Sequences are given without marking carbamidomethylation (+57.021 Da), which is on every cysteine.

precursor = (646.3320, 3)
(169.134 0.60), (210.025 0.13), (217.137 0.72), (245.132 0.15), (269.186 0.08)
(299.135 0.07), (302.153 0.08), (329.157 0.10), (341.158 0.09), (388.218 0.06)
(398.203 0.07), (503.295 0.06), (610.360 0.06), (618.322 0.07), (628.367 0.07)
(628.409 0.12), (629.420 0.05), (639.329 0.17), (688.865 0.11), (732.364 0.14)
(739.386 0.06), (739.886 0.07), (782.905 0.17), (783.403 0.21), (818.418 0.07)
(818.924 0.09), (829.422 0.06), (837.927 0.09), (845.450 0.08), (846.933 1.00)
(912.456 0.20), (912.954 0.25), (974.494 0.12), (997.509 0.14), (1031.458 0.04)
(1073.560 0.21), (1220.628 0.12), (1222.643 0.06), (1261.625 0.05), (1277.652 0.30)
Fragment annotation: y4 = 503.295 | y5 +D = 618.322 | y6 +N = 732.364 | y7 +I = 845.450 | y8 +E = 974.494 | y9 +V = 1073.560 | y10 +F = 1220.628 | y11 +G = 1277.652 | y11(2+) = 639.329 | y12(2+) +V = 688.865 | y13(2+) +T = 739.386 | y14(2+) +S = 782.905 | y15(2+) +A = 818.418 | y16(2+) +G = 846.933 | y17(2+) +M = 912.456 | b2 +LM = 245.132 | b3 +G = 302.153 | y16-18(2+) = 837.927 | a2 = 217.137 | y13(2+)+i = 739.886 | y14(2+)+i = 783.403 | y15(2+)+i = 818.924 | y17(2+)+i = 912.954
Ranking:
  LMGASTVGFVEINDNNKK (99%)
PTMs: none; Theoretical neutral mass: 1935.9724 Da; Precursor neutral mass: 1935.974 Da; Residues whose order the peaks leave open: N15-K18

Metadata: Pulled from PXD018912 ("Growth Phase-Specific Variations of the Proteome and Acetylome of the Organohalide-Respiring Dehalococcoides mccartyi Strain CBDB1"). organism=Dehalococcoides mccartyi CBDB1. Experimental condition: strain: CBDB1; material: cells; medium: carbonate-buffered synthetic medium with acetate, hydrogen and 1,2,3-trichlorobenzene. Proteins were digested with trypsin.